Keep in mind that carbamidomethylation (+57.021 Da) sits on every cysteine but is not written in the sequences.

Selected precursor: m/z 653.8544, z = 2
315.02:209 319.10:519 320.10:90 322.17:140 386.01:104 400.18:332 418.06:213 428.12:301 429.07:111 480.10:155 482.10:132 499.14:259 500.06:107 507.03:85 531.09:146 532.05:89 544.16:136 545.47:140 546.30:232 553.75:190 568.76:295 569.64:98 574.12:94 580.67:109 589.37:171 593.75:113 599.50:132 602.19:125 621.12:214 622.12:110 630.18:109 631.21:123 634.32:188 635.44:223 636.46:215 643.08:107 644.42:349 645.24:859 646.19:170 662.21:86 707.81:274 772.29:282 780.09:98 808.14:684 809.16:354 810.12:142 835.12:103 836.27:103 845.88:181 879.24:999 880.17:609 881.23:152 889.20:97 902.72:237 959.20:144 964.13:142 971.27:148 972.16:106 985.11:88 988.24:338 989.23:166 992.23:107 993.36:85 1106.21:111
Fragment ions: b3 (315.02), y3 (319.10), y4-H2O or a4 (400.18), y4 (418.06), b4 (428.12), b4 isotope (429.07), b5-NH3 (482.10), b5 (499.14), b5 isotope (500.06), y5 (531.09), y10^2 (553.75), p-H2O^2 (644.42), y6 (645.24), y6 isotope (646.19), b6 (662.21), y7 (808.14), y7 isotope (809.16), y8 (879.24), y8 isotope (880.17)
Sequence: ISNIAYNIVN(+0.98)GK - probable
Formula: C58H95N15O19
Monoisotopic mass: 1305.6929 Da
Error: +1.1 ppm
Precursor neutral mass: 1305.694 Da

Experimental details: The peptides result from digestion with trypsin. The spectra were recorded with CID fragmentation. Fragment masses are of low resolution, good to about 0.5 m/z.